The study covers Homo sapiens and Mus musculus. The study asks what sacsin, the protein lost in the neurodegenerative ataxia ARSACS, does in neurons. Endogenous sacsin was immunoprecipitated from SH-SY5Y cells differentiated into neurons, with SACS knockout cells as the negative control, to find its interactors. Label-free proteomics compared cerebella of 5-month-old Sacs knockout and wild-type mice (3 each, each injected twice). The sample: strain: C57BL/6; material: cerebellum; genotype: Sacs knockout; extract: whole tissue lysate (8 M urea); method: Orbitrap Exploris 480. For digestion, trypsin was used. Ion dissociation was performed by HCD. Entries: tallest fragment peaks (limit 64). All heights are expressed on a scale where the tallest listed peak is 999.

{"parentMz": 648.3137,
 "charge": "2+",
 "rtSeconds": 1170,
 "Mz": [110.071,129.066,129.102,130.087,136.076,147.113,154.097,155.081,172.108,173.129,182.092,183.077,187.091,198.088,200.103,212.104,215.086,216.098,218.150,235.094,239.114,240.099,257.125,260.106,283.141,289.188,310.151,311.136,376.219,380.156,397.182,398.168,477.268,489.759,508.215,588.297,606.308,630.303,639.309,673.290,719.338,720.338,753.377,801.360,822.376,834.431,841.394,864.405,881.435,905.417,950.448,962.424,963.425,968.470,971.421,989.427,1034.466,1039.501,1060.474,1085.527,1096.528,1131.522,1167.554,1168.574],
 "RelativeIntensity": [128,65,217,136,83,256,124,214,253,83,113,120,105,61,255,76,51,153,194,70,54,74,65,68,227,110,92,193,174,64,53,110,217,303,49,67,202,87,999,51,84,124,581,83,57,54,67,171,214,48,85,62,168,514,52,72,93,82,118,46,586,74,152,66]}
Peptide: QAGASQFETSAAK
Estimated confidence: 99%
Formula: C54H86N16O21; Calculated monoisotopic mass: 1294.6153 Da; Mass error: -1.9 ppm; Intensity explained: 72%; Bonds covered: 12 of 12; Precursor neutral mass: 1294.613 Da; Specificity: one end was not made by the enzyme; Order taken from the database: none
Labelled peaks:
639.309	parent-H2O++
1096.528	y11+
753.377	y7+
968.470	y9+
147.113	y1+
200.103	b2+
172.108	a2+
129.102	y1-H2O+
477.268	y5+
881.435	y8+
606.308	y6+
218.150	y2+
311.136	b4-NH3+
376.219	y4+
864.405	y8-NH3+
216.098	int SQ
1167.554	y12+
130.087	y1-NH3+
183.077	b2-NH3+
1060.474	b11-H2O+
182.092	b2-H2O+
289.188	y3+
398.168	b5-NH3+
310.151	b4-H2O+
950.448	y9-H2O+
801.360	b8-H2O+
1039.501	y10+
240.099	b3-NH3+
989.427	b10-H2O+
588.297	y6-H2O+
129.066	int AG
257.125	b3+
198.088	int SQ-H2O
239.114	b3-H2O+
397.182	b5-H2O+
673.290	b7-NH3+